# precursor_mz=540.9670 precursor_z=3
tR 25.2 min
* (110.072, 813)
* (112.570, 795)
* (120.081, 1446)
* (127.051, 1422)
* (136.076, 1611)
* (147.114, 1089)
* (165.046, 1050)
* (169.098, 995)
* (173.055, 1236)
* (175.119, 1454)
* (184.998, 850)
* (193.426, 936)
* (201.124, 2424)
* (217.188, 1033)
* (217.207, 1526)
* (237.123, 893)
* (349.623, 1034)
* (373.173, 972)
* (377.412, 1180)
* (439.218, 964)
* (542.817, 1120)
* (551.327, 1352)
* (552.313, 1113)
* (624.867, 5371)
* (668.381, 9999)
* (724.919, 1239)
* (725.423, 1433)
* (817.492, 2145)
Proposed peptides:
1. GDLSFQRPIVVYAR - strong, 90%
Theoretical neutral mass: 1619.8784 Da
Precursor error: +0.5 ppm
Matched intensity: 67%
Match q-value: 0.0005
Precursor neutral mass: 1619.879 Da
Residues the ladder does not order: G1-D2, Q6-R7, P8-A13
Assignments: imm F 120.081, imm Y 136.076, b2 173.055, y1 175.119, internal LS 201.124, b4 373.173, y9-NH3++ 542.817, y9++ 551.327, y10++ 624.867, y11++ 668.381, y12++ 724.919, y12++ 13C 725.423, y7 817.492

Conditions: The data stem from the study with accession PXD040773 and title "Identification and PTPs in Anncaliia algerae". Sample origin: Anncaliia algerae. Sample conditions: material: purified polar tubes from germinated spores; extract: sequential extract: 2.5% SDS, then 2.5% SDS with 100 mM DTT. Digestion of the proteins employed trypsin. Recorded with HCD fragmentation (instrument: Q Exactive HF).